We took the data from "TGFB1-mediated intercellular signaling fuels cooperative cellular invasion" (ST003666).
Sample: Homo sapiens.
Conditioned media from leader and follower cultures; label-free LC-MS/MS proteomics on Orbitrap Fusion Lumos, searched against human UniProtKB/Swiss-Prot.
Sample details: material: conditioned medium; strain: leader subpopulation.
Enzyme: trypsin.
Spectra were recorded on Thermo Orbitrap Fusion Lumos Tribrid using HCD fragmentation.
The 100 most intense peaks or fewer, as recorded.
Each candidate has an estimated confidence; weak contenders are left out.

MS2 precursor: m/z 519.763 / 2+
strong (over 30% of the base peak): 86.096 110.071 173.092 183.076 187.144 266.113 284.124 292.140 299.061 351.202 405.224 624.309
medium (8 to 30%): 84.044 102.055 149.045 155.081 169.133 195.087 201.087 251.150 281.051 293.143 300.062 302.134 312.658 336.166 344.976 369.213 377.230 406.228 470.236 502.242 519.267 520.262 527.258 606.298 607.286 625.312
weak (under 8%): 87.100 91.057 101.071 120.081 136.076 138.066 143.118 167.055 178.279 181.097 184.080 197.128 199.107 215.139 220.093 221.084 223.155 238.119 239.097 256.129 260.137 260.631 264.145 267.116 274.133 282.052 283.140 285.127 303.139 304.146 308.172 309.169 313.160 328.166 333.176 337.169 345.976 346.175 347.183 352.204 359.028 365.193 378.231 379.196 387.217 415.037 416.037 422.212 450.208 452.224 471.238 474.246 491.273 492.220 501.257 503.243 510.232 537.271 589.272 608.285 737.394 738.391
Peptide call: EATIPGHLNS
Estimated probability: 99%
Could also be: none
PTMs: none
Calculated monoisotopic mass: 1037.5142 Da
Explained intensity: 68%
Cleavages seen: 7 of 9
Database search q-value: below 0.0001
Protein's organism: Homo sapiens
Peptide ends: one end was not made by the enzyme
Order taken from the database: E1-A2, N9-S10
Fragment ions: 84.044 = imm. E-H2O, 86.096 = imm. L/I, 87.100 = imm. L/I isotope, 102.055 = a1+, 110.071 = imm. H, 155.081 = internal-PG, 173.092 = a2+, 183.076 = b2-H2O+, 184.080 = b2-H2O+ isotope, 187.144 = internal-TI-CO, 195.087 = internal-GH, 197.128 = internal-TI-H2O, 201.087 = b2+, 215.139 = internal-TI, 220.093 = y2+, 223.155 = internal-HL-CO, 251.150 = internal-HL, 284.124 = b3-H2O+, 285.127 = b3-H2O+ isotope, 292.140 = internal-PGH, 293.143 = internal-PGH isotope, 302.134 = b3+, 303.139 = b3+ isotope, 304.146 = y6-NH3++, 308.172 = internal-GHL, 312.658 = y6++, 313.160 = y6++ isotope, 333.176 = y3+, 365.193 = internal-HLN, 369.213 = internal-TIPG, 405.224 = internal-IPGH, 406.228 = internal-IPGH isotope, 422.212 = internal-GHLN, 452.224 = y4-H2O+, 470.236 = y4+, 471.238 = y4+ isotope, 510.232 = y5-NH3+, 519.267 = internal-PGHLN, 527.258 = y5+, 606.298 = y6-H2O+, 607.286 = y6-NH3+, 608.285 = y6-NH3+ isotope, 624.309 = y6+, 625.312 = y6+ isotope, 737.394 = y7+, 738.391 = y7+ isotope